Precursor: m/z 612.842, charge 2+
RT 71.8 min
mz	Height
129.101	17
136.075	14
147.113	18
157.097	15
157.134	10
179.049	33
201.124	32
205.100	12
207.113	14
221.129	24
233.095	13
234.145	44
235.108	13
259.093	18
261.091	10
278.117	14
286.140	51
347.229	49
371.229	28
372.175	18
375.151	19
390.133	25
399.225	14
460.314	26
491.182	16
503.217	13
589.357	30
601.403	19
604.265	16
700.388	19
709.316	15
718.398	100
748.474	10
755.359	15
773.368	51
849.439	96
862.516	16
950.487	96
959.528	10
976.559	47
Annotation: y5+ 601.403 | y6+ +F 748.474 | y7+ +N 862.516 | y8+ +N 976.559 | y8-NH3+ 959.528 | a2+ 221.129
Hits:
1. TFNNFLSLLR	0.90
PTMs: none; Monoisotopic mass: 1223.6663 Da; Share of listed intensity explained: 11%; Bonds covered: 4 of 9; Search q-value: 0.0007; Precursor neutral mass: 1223.669 Da; Residues whose order the peaks leave open: T1-F2, L6-R10
Probably co-isolated: IGDISTADITMEEILSK [z=3] - y1+ 147.113 | y2+ 234.145 | b3+ 286.140 | y3+ 347.229 | b4+ 399.225 | y4+ 460.314 | y5+ 589.357 | y6+ 718.398 | b8+ 773.368 | y7+ 849.439 | y8+ 950.487

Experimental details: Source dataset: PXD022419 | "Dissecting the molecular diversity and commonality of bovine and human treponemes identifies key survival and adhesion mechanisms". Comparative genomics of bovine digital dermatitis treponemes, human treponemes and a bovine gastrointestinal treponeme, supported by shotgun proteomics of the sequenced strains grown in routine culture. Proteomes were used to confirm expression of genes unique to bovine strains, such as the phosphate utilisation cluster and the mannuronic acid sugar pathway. Conditions of this sample: organism: Treponema phagedenis; material: cell pellet. The digesting enzyme was trypsin. Data were collected on Q Exactive.